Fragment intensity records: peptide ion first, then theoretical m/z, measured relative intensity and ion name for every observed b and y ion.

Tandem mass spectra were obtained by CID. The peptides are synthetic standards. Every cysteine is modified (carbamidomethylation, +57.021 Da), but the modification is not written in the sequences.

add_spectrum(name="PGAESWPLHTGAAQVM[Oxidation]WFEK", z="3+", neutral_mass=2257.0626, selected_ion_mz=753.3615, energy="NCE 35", x=[212.116, 226.119, 276.155, 305.155, 355.161, 423.224, 428.207, 442.193, 488.238, 492.236, 538.762, 563.273, 567.272, 602.791, 609.303, 628.273, 638.309, 642.308, 702.339, 710.838, 725.325, 756.339, 767.380, 815.906, 825.391, 838.409, 855.407, 908.946, 918.430, 952.462, 975.468, 983.466, 991.965, 1016.983, 1052.501, 1054.503, 1056.486, 1076.516, 1125.540, 1133.537, 1182.561, 1204.575, 1275.612, 1283.609, 1403.670, 1420.668, 1502.739, 1533.752, 1630.805], ab=[2, 72, 62, 3, 338, 161, 35, 167, 259, 57, 135, 26, 130, 362, 188, 319, 312, 209, 584, 193, 643, 26, 78, 999, 205, 199, 391, 313, 183, 817, 204, 329, 221, 529, 489, 349, 261, 34, 83, 30, 297, 58, 35, 275, 17, 32, 12, 5, 11], label=["y3++", "b3", "y2", "y4++", "b4", "y3", "y6++", "b5", "b9++", "y7++", "b10++", "y9++", "b11++", "b12++", "y4", "b6", "b13++", "y11++", "b14++", "y12++", "b7", "y5", "y13++", "y14++", "b16++", "b8", "y6", "y15++", "b17++", "y16++", "b9", "y7", "b18++", "y17++", "y18++", "y8", "b19++", "b10", "y9", "b11", "y10", "b12", "b13", "y11", "b14", "y12", "b15", "y13", "y14"])

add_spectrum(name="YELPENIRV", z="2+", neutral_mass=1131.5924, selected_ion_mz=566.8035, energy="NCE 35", x=[251.161, 274.187, 293.113, 315.682, 364.208, 387.271, 406.197, 420.751, 485.272, 501.314, 503.250, 508.264, 630.357, 632.293, 727.410, 746.336, 840.494, 859.420, 969.536, 1015.521], ab=[1, 49, 636, 1, 69, 12, 369, 358, 5, 24, 8, 80, 20, 9, 999, 7, 347, 30, 6, 3], label=["y4++", "y2", "b2", "y5++", "y6++", "y3", "b3", "y7++", "y8++", "y4", "b4", "b8++", "y5", "b5", "y6", "b6", "y7", "b7", "y8", "b8"])

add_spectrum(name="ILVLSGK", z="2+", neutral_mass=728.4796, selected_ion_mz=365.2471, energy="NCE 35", x=[147.113, 204.134, 227.175, 252.163, 291.166, 308.705, 326.244, 404.250, 439.328, 503.319, 526.360, 583.381, 616.403], ab=[2, 4, 399, 4, 30, 3, 58, 123, 10, 999, 2, 1, 92], label=["y1", "y2", "b2", "y5++", "y3", "y6++", "b3", "y4", "b4", "y5", "b5", "b6", "y6"])

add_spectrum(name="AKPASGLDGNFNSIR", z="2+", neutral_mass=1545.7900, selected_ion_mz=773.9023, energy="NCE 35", x=[288.203, 297.192, 313.187, 368.229, 370.701, 375.235, 399.211, 404.209, 455.261, 456.233, 489.278, 512.283, 518.265, 590.291, 625.367, 625.810, 630.304, 636.346, 674.336, 686.846, 738.384, 740.394, 750.389, 797.415, 807.411, 911.458, 922.438, 1035.522, 1058.526, 1092.543, 1172.569, 1179.575, 1250.612, 1259.601, 1347.665, 1372.686, 1475.760], ab=[6, 2, 20, 5, 4, 16, 8, 3, 8, 3, 19, 7, 3, 19, 25, 25, 2, 22, 999, 23, 42, 64, 27, 7, 137, 9, 105, 28, 6, 64, 5, 81, 15, 5, 128, 11, 1], label=["y2", "b3", "b7++", "b4", "b8++", "y3", "b9++", "y7++", "b5", "b10++", "y4", "b6", "y9++", "y11++", "b7", "y12++", "b13++", "y5", "y13++", "b14++", "y14++", "b8", "y6", "b9", "y7", "b10", "y8", "y9", "b11", "y10", "b12", "y11", "y12", "b13", "y13", "b14", "y14"])

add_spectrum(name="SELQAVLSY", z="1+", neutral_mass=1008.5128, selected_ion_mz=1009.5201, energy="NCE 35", x=[330.166, 382.197, 458.225, 481.266, 529.262, 552.303, 628.330, 680.361, 741.414, 793.445, 828.446, 922.488], ab=[44, 12, 38, 16, 133, 37, 610, 88, 935, 105, 999, 1], label=["b3", "y3", "b4", "y4", "b5", "y5", "b6", "y6", "b7", "y7", "b8", "y8"])

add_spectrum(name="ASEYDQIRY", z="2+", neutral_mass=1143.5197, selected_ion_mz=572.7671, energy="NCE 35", x=[182.081, 288.119, 290.166, 338.182, 347.680, 429.211, 451.182, 451.266, 482.230, 493.733, 537.249, 566.209, 579.325, 694.268, 694.352, 807.352, 857.415, 963.453, 986.458, 1073.490], ab=[163, 136, 3, 999, 11, 32, 539, 539, 979, 311, 204, 21, 250, 808, 808, 327, 739, 399, 246, 13], label=["y1", "b3", "y4++", "y2", "y5++", "y6++", "b4", "y3", "b8++", "y7++", "y8++", "b5", "y4", "b6", "y5", "b7", "y6", "b8", "y7", "y8"])

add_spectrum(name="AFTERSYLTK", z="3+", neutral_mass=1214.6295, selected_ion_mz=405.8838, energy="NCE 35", x=[147.113, 181.126, 219.113, 248.160, 262.658, 303.156, 320.160, 346.672, 361.245, 384.224, 428.203, 449.203, 484.745, 499.269, 524.308, 535.269, 572.803, 605.304, 611.340, 692.336, 767.441, 855.400, 896.484, 968.484], ab=[5, 1, 99, 5, 1, 4, 8, 4, 18, 20, 5, 53, 4, 999, 6, 11, 67, 1, 4, 1, 1, 1, 1, 1], label=["y1", "y3++", "b2", "y2", "y4++", "b5++", "b3", "b6++", "y3", "y6++", "b7++", "b4", "b8++", "y8++", "y4", "b9++", "y9++", "b5", "y5", "b6", "y6", "b7", "y7", "b8"])

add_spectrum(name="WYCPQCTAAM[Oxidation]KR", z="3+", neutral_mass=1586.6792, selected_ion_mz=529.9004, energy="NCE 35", x=[152.111, 175.119, 261.147, 296.665, 303.214, 347.189, 350.150, 427.205, 450.249, 491.234, 510.181, 521.286, 539.760, 592.324, 607.233, 619.776, 693.371, 701.307, 707.291, 735.292, 853.402, 895.323, 981.460, 1067.407], ab=[1, 25, 12, 12, 8, 27, 81, 83, 33, 28, 101, 406, 318, 20, 7, 999, 14, 289, 16, 16, 11, 11, 1, 1], label=["y2++", "y1", "y4++", "y5++", "y2", "y6++", "b2", "y7++", "y3", "y8++", "b3", "y4", "y9++", "y5", "b4", "y10++", "y6", "y11++", "b11++", "b5", "y7", "b6", "y8", "b8"])